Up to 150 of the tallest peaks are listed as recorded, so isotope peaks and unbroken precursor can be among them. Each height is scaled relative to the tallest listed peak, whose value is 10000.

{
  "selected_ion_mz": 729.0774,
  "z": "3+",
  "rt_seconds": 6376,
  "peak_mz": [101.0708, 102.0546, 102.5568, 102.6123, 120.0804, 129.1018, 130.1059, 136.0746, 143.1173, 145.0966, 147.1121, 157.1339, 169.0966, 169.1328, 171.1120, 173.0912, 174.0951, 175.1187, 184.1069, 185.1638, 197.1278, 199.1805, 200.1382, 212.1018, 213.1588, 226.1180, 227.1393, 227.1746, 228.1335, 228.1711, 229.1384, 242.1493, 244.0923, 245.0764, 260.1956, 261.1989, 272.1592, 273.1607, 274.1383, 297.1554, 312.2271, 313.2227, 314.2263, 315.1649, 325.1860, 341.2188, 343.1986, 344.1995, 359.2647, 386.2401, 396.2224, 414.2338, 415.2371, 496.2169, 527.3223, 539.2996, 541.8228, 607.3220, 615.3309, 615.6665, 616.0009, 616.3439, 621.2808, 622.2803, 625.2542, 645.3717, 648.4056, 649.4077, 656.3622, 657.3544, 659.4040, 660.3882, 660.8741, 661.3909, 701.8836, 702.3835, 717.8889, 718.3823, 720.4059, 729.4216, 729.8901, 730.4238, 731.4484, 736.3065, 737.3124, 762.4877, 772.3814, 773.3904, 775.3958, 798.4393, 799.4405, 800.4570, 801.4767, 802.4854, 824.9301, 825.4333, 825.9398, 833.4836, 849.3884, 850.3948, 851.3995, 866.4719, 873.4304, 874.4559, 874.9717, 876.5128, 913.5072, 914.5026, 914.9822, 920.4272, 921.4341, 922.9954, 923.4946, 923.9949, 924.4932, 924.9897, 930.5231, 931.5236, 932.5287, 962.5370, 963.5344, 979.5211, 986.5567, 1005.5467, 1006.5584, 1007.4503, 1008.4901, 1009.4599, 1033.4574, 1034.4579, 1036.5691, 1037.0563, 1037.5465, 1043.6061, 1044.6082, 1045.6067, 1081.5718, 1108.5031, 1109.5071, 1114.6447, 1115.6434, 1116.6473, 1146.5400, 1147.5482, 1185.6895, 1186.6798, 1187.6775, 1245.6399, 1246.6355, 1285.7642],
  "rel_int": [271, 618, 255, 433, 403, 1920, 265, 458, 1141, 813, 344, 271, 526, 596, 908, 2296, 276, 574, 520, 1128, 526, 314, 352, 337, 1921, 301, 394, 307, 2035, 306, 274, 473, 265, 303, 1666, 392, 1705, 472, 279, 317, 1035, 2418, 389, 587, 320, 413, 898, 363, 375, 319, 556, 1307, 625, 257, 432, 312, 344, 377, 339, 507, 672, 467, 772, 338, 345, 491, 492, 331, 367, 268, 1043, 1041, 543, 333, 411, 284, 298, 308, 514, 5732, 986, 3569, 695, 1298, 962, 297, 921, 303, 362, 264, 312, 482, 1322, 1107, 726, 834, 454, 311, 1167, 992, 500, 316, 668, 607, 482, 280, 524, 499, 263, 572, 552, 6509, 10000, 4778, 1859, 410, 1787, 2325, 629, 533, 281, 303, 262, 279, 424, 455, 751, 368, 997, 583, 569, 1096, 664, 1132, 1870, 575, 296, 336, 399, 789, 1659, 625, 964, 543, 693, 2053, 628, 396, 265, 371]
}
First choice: IGGIPVVDDERYLVGIVTNR
Reliability: 90%
Formula: C97H161N27O30 | Monoisotopic mass: 2184.1903 Da | Precursor error: +9.2 ppm | Share of listed intensity explained: 30% | Protein match: Inosine-5'-monophosphate dehydrogenase (guaB, A0A139LT80) | Protein's organism: Bacteroides intestinalis | Order not shown by the fragments: E10-N19
Fragment assignments: imm E at 102.0546, imm Y at 136.0746, a2 at 143.1173, b2 at 171.1120, y1 at 175.1187, a3 at 200.1382, b3 at 228.1335, b3+i at 229.1384, a4 at 313.2227, a4+i at 314.2263, b4 at 341.2188, y11^2 at 660.3882, y12^2 at 717.8889, y13^2 at 775.3958, y14^2 at 824.9301, y14^2+i at 825.4333, y14^2+2i at 825.9398, b9 at 866.4719, y15^2 at 874.4559, y16^2 at 922.9954, y16^2+i at 923.4946, y16^2+2i at 923.9949, y16^2+3i at 924.4932, y17^2 at 979.5211, y19^2 at 1036.5691
Probably mixed in: TAVAAIEAAGGSVVKL, 2+, precursor 728.92. Ions: b2 at 173.0912, y2 at 260.1956, b3 at 272.1592, b4 at 343.1986, y3 at 359.2647, b5 at 414.2338, b7 at 656.3622, y7 at 659.4040, b9 at 798.4393, y9 at 801.4767, y10 at 930.5231, y11 at 1043.6061, y12 at 1114.6447

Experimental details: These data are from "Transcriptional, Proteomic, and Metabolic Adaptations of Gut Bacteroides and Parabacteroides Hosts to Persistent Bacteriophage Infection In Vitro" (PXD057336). For digestion, trypsin was used. How were the spectra acquired? On Orbitrap Exploris 480, using HCD.